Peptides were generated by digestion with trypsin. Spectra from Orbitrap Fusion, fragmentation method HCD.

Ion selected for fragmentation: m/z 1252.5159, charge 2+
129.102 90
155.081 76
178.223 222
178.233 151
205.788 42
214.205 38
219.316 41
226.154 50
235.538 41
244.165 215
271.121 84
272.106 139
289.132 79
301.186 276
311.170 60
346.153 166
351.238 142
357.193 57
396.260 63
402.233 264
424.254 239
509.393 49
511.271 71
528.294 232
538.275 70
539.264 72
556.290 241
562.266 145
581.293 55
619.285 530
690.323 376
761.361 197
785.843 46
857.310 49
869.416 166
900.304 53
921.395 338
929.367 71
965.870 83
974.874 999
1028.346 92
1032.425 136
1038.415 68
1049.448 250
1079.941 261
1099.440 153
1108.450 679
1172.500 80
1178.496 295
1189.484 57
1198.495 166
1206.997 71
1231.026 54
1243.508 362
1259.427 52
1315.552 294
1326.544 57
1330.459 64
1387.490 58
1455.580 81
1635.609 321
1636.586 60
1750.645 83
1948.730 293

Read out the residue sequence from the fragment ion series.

Charge 2+ and m/z 1252.5159 put the neutral mass of the precursor at 2503.017 Da.

Reading the y ions from the C-terminus, with water plus a proton (19.018) as the start:
y2 244.165: +225.147 = maybe K + P; order not shown
y3 301.186: +57.021 = G
y4 402.233: +101.047 = T
y5 562.266: +160.033 = C(+57.02)
y6 619.285: +57.019 = G
y7 690.323: +71.038 = A
y8 761.361: +71.038 = A
y9 921.395: +160.034 = C(+57.02)
y10 1049.448: +128.053 = Q
y11 1178.496: +129.048 = E
y12 1315.552: +137.056 = H
y14 1635.609: +320.057 = maybe C(+57.02) + C(+57.02)
y15 1750.645: +115.036 = D
y17 1948.730: +198.085 = maybe P + T; order not shown
From the last y ion to the intact peptide (MH+): 555.29 = an unresolved gap

With a proton (1.007) as the starting point, the b ladder from the N-terminus reads:
b2 289.132: +288.125 = maybe C(+57.02) + K; order not shown
b3 346.153: +57.021 = G
b5 556.290: +210.137 = maybe L/I + P; order not shown
b(n) 869.416: +313.126 = an unresolved gap
b(n) 1189.484: +320.068 = maybe C(+57.02) + C(+57.02)
b(n) 1326.544: +137.060 = H
b(n) 1455.580: +129.036 = E

So far the sequence reads {288.125}G{210.137}{198.085}D{320.068}HEQC[Carbamidomethyl]AAGC[Carbamidomethyl]TG{225.147}, with masses in place of the unread parts.

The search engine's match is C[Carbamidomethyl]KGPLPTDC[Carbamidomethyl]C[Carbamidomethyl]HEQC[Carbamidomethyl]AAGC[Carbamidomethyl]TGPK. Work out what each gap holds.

The gap of 288.125 is C[Carbamidomethyl]K, calculated 288.126.
The gap of 210.137 is PL, calculated 210.137.
The gap of 198.085 is PT, calculated 198.100.
The gap of 320.068 is C[Carbamidomethyl]C[Carbamidomethyl], calculated 320.061.
The gap of 225.147 is PK, calculated 225.148.
The peptide's calculated mass is 2503.017 Da.

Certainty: 0.99
Annotated peaks:
244.17 → y2
301.19 → y3
402.23 → y4
562.27 → y5
619.29 → y6
690.32 → y7
761.36 → y8
921.40 → y9
1049.45 → y10
1178.50 → y11
1315.55 → y12
1635.61 → y14
1750.65 → y15
1948.73 → y17
974.87 → y17²⁺
1079.94 → y19²⁺
1108.45 → y20²⁺
1172.50 → y21²⁺
289.13 → b2
346.15 → b3
556.29 → b5
869.42 → b8
1189.48 → b10
1326.54 → b11
1455.58 → b12
129.10 → y1-H2O
226.15 → y2-H2O
1032.43 → y10-NH3
965.87 → y17-H2O²⁺
1099.44 → y20-H2O²⁺
271.12 → b2-H2O
272.11 → b2-NH3
538.28 → b5-H2O
539.26 → b5-NH3
528.29 → a5
1243.51 → precursor-H2O²⁺
155.08 → int(GP)
396.26 → int(KGPL)